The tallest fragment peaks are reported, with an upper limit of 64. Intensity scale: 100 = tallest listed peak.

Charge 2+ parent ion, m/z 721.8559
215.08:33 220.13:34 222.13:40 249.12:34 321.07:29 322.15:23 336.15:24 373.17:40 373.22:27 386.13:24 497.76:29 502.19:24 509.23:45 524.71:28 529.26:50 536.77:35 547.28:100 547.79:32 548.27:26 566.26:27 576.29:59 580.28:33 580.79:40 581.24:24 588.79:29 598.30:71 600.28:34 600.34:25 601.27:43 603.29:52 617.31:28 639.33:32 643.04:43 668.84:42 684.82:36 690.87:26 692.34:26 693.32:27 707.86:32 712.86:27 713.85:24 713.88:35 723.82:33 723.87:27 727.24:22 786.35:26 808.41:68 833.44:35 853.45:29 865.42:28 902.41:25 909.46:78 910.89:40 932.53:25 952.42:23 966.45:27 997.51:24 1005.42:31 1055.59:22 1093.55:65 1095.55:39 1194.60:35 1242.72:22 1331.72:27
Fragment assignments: y7 = 808.41; y8 +T = 909.46; y10 +PS = 1093.55; y10(2+) = 547.28; y11 +T = 1194.60; b2 +TF = 249.12; b9 = 952.42; y11-H2O(2+) = 588.79; parent-H2O(2+) = 712.86
Putative peptide: TFTPSTTDTSTRK - 0.90
Mods: none
Molecular formula: C60H99N17O24
Theoretical neutral mass: 1441.7049 Da
Error: -5.3 ppm
Explained intensity: 20%
Bond coverage: 5 of 12
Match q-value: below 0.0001
Species: Mus musculus
Residues whose order the peaks leave open: T1-F2, P4-S5, T7-T9, S10-K13

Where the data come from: The sample derives from Mus musculus. Sample conditions: material: spleen macrophages; health: beta-thalassemia; genotype: Hbbth3/+ (heterozygous beta1/beta2 globin deletion). Proteins were cut into peptides with trypsin. Source instrument: timsTOF Pro 2.